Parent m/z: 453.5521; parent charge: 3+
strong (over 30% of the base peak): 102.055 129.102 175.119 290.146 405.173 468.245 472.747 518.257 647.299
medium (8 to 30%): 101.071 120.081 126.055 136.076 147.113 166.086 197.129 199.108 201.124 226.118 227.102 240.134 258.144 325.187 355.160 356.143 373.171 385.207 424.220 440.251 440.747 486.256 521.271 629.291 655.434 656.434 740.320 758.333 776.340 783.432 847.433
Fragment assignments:
- y1, 175.119
- y2, 290.146
- y3, 405.173
- y4, 518.257
- y5, 647.299
- y6, 776.340
- b2, 258.144
- b3, 373.171
- b4, 486.256
- y5-H2O, 629.291
- y6-H2O, 758.333
- b2-H2O, 240.134
- b3-H2O, 355.160
- b3-NH3, 356.143
- b4-H2O, 468.245
- a1, 102.055
- int(PE-CO), 199.108
- int(PE), 227.102
Sequence: EKDIPEELDDR, confident, 99%
Molecular formula: C56H91N15O24 | Mass error: -1.2 ppm | Intensity explained: 60% | Bonds covered: 9 of 10 | Measured neutral mass: 1357.634 Da

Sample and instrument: Sample source (organism): Drosophila melanogaster. The proteins had been digested by trypsin. Spectra from Q Exactive, fragmentation method HCD.